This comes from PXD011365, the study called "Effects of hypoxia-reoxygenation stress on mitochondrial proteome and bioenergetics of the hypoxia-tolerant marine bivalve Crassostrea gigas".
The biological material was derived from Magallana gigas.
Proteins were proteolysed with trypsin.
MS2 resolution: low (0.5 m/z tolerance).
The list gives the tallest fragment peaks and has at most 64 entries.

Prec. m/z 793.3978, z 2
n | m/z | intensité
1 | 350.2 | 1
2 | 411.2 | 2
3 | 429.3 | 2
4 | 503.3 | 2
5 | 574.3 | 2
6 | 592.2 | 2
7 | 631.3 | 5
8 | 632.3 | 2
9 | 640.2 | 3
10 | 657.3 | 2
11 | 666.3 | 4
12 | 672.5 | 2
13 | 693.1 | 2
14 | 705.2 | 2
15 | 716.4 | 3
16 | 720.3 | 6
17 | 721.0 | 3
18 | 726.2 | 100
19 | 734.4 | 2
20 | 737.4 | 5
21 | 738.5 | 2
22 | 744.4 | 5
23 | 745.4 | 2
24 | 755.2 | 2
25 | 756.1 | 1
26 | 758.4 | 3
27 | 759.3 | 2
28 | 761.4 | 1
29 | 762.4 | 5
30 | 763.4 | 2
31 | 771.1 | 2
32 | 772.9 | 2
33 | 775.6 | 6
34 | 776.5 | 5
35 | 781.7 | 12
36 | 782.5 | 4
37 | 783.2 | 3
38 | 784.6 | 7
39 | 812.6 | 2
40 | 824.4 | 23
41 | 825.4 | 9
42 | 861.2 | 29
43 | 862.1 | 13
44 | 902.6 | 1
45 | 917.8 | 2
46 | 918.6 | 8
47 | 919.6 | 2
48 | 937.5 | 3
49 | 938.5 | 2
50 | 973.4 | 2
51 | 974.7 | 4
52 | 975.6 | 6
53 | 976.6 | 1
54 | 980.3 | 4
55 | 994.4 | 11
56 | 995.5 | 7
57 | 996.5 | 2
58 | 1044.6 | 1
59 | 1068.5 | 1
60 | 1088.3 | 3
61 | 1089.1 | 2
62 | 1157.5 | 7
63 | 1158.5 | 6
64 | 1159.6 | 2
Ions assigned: 503.3 = y4, 666.3 = y5, 737.4 = y6, 824.4 = y7, 937.5 = y8, 994.4 = y9, 1157.5 = y10, 592.2 = b5, 762.4 = b7, 720.3 = y6-NH3, 574.3 = b5-H2O, 631.3 = b6-H2O, 744.4 = b7-H2O, 632.3 = b6-H2O isotope, 738.5 = y6 isotope, 745.4 = b7-H2O isotope, 763.4 = b7 isotope, 825.4 = y7 isotope, 938.5 = y8 isotope, 995.5 = y9 isotope
Shortlist:
- ELGEYGISAYQEVK, probability 90%
Mods: none
Theoretical neutral mass: 1584.7672 Da
Cleavages seen: 7 of 13
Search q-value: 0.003
Precursor neutral mass: 1584.781 Da
Order not shown by the fragments: E1-E4, Q11-K14